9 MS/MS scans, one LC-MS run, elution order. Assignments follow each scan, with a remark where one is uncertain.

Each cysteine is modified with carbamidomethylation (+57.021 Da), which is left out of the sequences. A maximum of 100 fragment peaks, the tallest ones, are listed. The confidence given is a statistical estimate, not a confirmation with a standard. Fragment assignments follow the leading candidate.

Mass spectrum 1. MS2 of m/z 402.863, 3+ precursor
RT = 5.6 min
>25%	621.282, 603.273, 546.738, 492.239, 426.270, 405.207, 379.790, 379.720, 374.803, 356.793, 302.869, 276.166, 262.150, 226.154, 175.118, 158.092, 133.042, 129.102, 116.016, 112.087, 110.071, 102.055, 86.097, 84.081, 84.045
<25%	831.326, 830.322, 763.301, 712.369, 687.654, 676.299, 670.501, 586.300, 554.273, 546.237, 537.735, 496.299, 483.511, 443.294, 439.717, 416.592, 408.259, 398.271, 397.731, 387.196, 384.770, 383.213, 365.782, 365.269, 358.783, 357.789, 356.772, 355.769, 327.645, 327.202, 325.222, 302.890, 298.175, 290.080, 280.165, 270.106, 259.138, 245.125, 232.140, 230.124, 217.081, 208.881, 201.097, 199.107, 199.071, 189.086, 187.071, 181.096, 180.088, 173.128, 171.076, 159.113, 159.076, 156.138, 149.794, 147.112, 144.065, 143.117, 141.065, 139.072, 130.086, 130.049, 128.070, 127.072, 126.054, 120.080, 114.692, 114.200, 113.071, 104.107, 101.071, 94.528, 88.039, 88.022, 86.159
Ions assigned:
mz,ion
175.12,y1
276.17,y2
405.21,y3
492.24,y4
621.28,y5
226.15,b2
327.20,b3
426.27,b4
586.30,b5
158.09,y1-NH3
259.14,y2-NH3
387.20,y3-H2O
603.27,y5-H2O
763.30,y6-H2O
408.26,b4-H2O
280.17,int. PTV-H2O
298.18,int. PTV
84.05,E-H2O immonium
84.08,K-NH3 immonium
102.06,E immonium
112.09,R-NH3 immonium
133.04,C(cam) immonium
Top candidate: KPTVCESETR
Conf.: confident
Modifications: only the fixed ones

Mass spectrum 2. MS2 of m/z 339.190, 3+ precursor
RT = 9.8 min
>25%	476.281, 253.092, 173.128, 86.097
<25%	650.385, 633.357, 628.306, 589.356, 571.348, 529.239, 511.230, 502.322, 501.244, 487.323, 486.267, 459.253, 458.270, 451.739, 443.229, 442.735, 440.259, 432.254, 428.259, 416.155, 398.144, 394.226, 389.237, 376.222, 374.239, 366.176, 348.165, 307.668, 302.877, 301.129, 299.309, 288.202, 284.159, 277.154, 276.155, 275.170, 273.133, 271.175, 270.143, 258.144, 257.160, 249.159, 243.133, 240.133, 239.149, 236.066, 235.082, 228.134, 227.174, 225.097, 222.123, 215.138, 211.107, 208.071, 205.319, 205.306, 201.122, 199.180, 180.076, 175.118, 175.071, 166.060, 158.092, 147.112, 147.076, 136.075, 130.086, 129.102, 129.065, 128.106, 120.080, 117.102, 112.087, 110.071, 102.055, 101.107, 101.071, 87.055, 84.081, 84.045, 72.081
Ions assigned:
mz,ion
147.11,y1
275.17,y2
374.24,y3
487.32,y4
650.39,y5
394.23,y6 2+
451.74,y7 2+
366.18,b3
529.24,b4
129.10,y1-H2O
130.09,y1-NH3
257.16,y2-H2O
258.14,y2-NH3
633.36,y5-NH3
442.74,y7-H2O 2+
443.23,y7-NH3 2+
211.11,b2-H2O
348.17,b3-H2O
511.23,b4-H2O
201.12,a2
501.24,a4
376.22,int. YIV
416.16,int. DHY
72.08,V immonium
84.05,Q-NH3 immonium
84.08,K-NH3 immonium
86.10,L/I immonium
101.07,Q immonium
101.11,K immonium
110.07,H immonium
136.08,Y immonium
Top candidate: IDHYIVQK
Conf.: confident
Modifications: none

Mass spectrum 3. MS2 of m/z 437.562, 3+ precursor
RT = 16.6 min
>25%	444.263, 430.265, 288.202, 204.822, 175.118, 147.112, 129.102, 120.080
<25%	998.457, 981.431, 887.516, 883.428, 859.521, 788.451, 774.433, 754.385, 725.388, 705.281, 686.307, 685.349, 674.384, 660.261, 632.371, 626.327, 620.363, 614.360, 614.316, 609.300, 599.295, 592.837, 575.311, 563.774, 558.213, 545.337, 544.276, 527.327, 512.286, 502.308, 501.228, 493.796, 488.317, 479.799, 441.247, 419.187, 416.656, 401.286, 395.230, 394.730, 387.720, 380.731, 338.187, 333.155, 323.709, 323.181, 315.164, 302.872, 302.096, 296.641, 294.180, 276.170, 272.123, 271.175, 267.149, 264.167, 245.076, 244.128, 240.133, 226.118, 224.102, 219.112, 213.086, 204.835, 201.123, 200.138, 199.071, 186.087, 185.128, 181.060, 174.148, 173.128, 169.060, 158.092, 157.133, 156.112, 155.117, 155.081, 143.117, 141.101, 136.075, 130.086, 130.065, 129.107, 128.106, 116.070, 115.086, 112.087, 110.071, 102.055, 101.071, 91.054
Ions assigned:
mz,ion
147.11,y1
294.18,y2
441.25,y3
512.29,y4
626.33,y5
754.39,y7
883.43,y8
998.46,y9
563.77,y10 2+
599.30,y11 2+
185.13,b2
614.32,b6
685.35,b7
129.10,y1-H2O
130.09,y1-NH3
276.17,y2-H2O
609.30,y5-NH3
981.43,y9-NH3
157.13,a2
302.10,int. DEG
315.16,int. AKD
333.16,int. NAF
102.06,E immonium
120.08,F immonium
Top candidate: IAKDEGANAFFK
Conf.: confident
Modifications: none
Apparently also in the isolation window: VGGHLRPGIVQSGSIIR, 4+, precursor 437.26. Ions: y1 175.12, y2 288.20, y3 401.29, y4 488.32, y5 545.34, b6 620.36, y6 632.37, b8 774.43, b9 887.52

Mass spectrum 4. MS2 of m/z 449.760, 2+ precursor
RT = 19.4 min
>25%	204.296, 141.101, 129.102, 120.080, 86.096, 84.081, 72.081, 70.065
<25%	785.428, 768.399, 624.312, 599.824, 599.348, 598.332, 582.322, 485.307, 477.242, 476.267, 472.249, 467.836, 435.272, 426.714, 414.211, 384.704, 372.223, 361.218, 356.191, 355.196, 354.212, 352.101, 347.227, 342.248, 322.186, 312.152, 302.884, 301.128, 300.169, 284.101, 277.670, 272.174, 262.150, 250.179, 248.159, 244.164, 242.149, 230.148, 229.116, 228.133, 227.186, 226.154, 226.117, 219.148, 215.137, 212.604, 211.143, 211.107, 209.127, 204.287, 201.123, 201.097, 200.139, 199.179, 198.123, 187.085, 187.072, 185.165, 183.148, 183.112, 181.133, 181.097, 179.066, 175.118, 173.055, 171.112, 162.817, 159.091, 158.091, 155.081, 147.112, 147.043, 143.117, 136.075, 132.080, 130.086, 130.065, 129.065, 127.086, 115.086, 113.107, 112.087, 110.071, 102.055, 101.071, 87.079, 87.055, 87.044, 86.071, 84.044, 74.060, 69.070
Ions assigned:
mz,ion
147.11,y1
244.16,y2
372.22,y3
485.31,y4
599.35,y5
785.43,y6
300.17,b2
414.21,b3
129.10,y1-H2O
130.09,y1-NH3
226.15,y2-H2O
354.21,y3-H2O
355.20,y3-NH3
582.32,y5-NH3
768.40,y6-NH3
384.70,y6-NH3 2+
272.17,a2
356.19,int. NIQ
70.07,P immonium
84.04,Q-NH3 immonium
84.08,K-NH3 immonium
86.10,L/I immonium
87.06,N immonium
101.07,Q immonium
159.09,W immonium
Top candidate: LWNIQPK
Conf.: confident
Modifications: none

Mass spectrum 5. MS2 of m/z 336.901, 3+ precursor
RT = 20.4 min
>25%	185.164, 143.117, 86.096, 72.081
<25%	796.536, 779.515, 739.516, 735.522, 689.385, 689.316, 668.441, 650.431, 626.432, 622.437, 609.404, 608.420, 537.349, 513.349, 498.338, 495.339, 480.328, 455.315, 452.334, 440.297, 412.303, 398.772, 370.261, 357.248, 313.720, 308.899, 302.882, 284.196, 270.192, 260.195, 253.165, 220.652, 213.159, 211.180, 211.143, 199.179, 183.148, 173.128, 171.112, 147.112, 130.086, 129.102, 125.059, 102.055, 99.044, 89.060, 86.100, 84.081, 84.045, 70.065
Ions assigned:
mz,ion
147.11,y1
260.20,y2
357.25,y3
513.35,y4
626.43,y5
313.72,y5 2+
739.52,y6
370.26,y6 2+
796.54,y7
398.77,y7 2+
455.32,y8 2+
213.16,b2
129.10,y1-H2O
130.09,y1-NH3
495.34,y4-H2O
609.40,y5-NH3
779.52,y7-NH3
185.16,a2
143.12,int. IG-CO
171.11,int. IG
183.15,int. PL-CO
211.14,int. PL
270.19,int. LR
284.20,int. IGL
440.30,int. GLLR
480.33,int. LLRP
70.07,P immonium
72.08,V immonium
84.08,K-NH3 immonium
86.10,L/I immonium
Top candidate: VIGLLRPLK
Conf.: confident
Modifications: none

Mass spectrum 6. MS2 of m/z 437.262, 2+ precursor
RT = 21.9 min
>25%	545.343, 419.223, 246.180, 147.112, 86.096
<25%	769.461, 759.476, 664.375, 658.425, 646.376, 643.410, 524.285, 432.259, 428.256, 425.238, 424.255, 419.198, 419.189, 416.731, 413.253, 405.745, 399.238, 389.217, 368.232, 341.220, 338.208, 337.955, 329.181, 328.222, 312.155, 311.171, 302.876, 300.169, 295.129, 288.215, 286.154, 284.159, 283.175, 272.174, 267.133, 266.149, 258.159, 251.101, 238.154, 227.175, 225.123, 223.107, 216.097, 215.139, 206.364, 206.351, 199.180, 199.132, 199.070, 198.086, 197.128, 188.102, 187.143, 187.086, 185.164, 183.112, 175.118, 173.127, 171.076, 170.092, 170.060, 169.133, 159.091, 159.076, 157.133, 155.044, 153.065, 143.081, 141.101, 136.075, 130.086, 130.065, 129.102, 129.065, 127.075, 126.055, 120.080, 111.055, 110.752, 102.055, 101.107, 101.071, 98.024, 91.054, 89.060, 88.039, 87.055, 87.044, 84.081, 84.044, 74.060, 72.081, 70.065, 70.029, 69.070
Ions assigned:
mz,ion
147.11,y1
246.18,y2
432.26,y3
545.34,y4
658.43,y5
759.48,y6
216.10,b2
329.18,b3
129.10,y1-H2O
130.09,y1-NH3
198.09,b2-H2O
199.07,b2-NH3
311.17,b3-H2O
312.16,b3-NH3
424.26,b4-H2O
425.24,b4-NH3
87.06,a1
188.10,a2
428.26,precursor-H2O 2+
187.14,int. TI-CO
197.13,int. TI-H2O
199.18,int. IL-CO
215.14,int. TI
227.18,int. IL
258.16,int. WV-CO
272.17,int. LW-CO
286.15,int. WV
300.17,int. LW
328.22,int. TIL
399.24,int. LWV
413.25,int. ILW
72.08,V immonium
74.06,T immonium
84.08,K-NH3 immonium
86.10,L/I immonium
101.11,K immonium
159.09,W immonium
Top candidate: NTILWVK
Conf.: probable
Modifications: none

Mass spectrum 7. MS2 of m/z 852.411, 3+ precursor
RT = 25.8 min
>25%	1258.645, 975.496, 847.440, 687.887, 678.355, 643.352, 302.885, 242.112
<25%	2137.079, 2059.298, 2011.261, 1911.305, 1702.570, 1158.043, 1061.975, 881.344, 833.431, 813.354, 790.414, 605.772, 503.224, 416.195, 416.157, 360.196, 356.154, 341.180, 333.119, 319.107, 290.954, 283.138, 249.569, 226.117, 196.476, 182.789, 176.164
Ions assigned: -
Top candidate: unidentified

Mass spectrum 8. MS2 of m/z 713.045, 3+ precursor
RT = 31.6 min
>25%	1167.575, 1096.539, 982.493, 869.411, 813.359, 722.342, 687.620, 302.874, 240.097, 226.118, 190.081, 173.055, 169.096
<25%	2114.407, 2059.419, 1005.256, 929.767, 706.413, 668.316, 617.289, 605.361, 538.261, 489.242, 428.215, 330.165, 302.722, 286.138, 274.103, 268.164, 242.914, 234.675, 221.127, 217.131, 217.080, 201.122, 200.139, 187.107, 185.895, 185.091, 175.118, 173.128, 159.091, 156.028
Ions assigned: -
Top candidate: not identified

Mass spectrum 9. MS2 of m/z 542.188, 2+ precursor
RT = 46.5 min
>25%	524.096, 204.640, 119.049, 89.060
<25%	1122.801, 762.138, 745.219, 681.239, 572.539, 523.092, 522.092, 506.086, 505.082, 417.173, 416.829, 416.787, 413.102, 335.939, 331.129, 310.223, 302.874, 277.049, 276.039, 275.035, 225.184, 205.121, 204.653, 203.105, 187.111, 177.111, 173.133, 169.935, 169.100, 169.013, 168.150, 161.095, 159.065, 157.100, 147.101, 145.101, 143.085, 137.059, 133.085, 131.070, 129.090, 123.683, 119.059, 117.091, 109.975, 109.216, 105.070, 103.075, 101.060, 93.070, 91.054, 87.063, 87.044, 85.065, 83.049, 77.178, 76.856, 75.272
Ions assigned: -
Top candidate: unidentified

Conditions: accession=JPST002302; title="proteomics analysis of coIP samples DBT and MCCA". Origin (species): Mus musculus. Co-immunoprecipitation proteomics from mouse hearts to examine interaction partners of BCKDH complex component DBT and of MCCA in wild type versus mitolnc-deficient mice. Specific antibody pull-downs are compared with IgG control pull-downs, with three biological replicates per group, each analysed as several runs. Conditions of this sample: genotype: wild type; treatment: anti-DBT antibody pull-down. Enzyme used for proteolysis: trypsin. Data were collected with HCD fragmentation on Q Exactive.